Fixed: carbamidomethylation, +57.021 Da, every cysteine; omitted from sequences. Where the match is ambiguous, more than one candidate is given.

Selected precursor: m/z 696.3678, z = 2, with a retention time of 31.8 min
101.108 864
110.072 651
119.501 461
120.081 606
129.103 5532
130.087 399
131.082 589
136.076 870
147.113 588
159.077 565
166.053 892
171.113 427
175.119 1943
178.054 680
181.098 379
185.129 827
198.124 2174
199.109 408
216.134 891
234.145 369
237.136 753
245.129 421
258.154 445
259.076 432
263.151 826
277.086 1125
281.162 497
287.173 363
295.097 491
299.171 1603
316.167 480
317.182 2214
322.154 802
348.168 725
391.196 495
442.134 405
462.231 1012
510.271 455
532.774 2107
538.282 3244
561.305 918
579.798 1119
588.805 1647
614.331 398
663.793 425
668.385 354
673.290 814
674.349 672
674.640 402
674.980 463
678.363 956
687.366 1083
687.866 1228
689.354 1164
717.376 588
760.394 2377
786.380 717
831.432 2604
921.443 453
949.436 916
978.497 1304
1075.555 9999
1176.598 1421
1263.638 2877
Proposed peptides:
- KSTPFAAQVASER (high, 99%)
Chemical formula: C60H98N18O20; Calculated mass: 1390.7205 Da; Precursor error: +0.4 ppm; Intensity explained: 62%; Bonds covered: 11 of 12; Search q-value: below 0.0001; Order taken from the database: S11-E12
Annotation:
ion	m/z
a1	101.108
immonium F	120.081
internal AS-CO	131.082
internal AS	159.077
internal VA	171.113
y1	175.119
b2-H2O	198.124
b2-NH3	199.109
b2	216.134
internal PF	245.129
b3-H2O	299.171
internal PFA	316.167
b3	317.182
y3	391.196
y4	462.231
y10²⁺	538.282
b5	561.305
y11-H2O²⁺	579.798
y11²⁺	588.805
b6-H2O	614.331
precursor-H2O²⁺	687.366
precursor-H2O²⁺ isotope	687.866
y6	689.354
y7	760.394
b8	831.432
y9	978.497
y10	1075.555
y11	1176.598
y12	1263.638

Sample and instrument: The proteins were cleaved with trypsin. For these measurements the instrument was Q Exactive HF-X and fragmentation was done by HCD.